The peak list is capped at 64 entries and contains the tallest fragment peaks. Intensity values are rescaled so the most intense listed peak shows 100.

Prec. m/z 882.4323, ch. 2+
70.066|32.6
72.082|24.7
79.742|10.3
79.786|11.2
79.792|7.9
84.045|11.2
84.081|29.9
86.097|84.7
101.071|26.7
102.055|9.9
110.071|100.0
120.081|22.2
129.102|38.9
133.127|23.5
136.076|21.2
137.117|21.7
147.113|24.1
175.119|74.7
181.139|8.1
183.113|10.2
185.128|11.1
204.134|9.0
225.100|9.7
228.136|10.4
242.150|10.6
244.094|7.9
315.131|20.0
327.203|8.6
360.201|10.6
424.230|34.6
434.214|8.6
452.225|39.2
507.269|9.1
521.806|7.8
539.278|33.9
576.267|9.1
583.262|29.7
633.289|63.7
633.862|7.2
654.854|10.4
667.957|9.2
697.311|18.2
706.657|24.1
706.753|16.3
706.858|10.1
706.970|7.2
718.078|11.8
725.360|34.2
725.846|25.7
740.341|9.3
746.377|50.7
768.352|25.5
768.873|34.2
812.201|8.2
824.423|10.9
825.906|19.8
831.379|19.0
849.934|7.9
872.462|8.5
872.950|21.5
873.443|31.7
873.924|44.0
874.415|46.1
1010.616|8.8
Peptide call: LNSHMNALHLGSQ[Deamidated]ANR, probability 0.75; LNSHMNALHLGSQAN[Deamidated]R, probability 0.25
Protein: Glucose-6-phosphate 1-dehydrogenase (G6PD, P11413) | Protein positions: 121-136 | Species: Homo sapiens | Observed mass: 1762.850 Da
Peak labels under the best match: imm L/I = 86.10; imm H = 110.07; y1 = 175.12; int. AL = 185.13; int. SH = 225.10; b2 = 228.14; int. Q[Deamidated]AN = 315.13; y3 = 360.20; a4 = 424.23; b4-18 = 434.21; b4 = 452.23; y5 = 576.27; b5 = 583.26; y6 = 633.29; b6 = 697.31; y13(2+) = 725.36; y7 = 746.38; b7 = 768.35; y14(2+) = 768.87; y15(2+) = 825.91; parent-18(2+) = 873.44; parent-17(2+) = 873.92

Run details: Organism of origin: Homo sapiens. Recorded for this sample: strain: U2OS; material: cells; extract: cytosolic fraction; method: SILAC labelling, Q Exactive. Digested with trypsin. Precursors were fragmented using HCD.